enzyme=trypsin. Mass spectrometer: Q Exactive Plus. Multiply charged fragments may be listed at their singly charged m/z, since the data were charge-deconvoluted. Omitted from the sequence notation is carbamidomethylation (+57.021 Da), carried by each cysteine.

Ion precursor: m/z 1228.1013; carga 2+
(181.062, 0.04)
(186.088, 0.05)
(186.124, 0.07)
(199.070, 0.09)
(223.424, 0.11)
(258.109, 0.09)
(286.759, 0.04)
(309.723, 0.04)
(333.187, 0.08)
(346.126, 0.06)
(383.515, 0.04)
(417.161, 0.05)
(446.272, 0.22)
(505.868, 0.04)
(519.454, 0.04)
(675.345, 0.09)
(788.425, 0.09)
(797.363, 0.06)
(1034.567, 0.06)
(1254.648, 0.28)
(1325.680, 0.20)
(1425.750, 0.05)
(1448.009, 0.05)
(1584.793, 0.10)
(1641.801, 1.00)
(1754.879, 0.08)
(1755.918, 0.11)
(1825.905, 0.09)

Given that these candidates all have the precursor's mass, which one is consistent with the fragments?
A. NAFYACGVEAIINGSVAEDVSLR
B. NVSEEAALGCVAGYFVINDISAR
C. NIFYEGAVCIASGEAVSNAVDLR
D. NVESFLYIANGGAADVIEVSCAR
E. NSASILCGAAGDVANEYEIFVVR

NVSEEAALGCVAGYFVINDISAR, choice B.

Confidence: 99%
Ion assignments:
- 186.124: a2+
- 333.187: y3+
- 346.126: internal SEE
- 417.161: internal SEEA
- 446.272: y4+
- 675.345: y6+
- 788.425: y7+
- 797.363: b8-NH3+
- 1034.567: y9+
- 1254.648: y11+
- 1325.680: y12+
- 1584.793: y14+
- 1641.801: y15+
- 1754.879: y16+
- 1825.905: y17+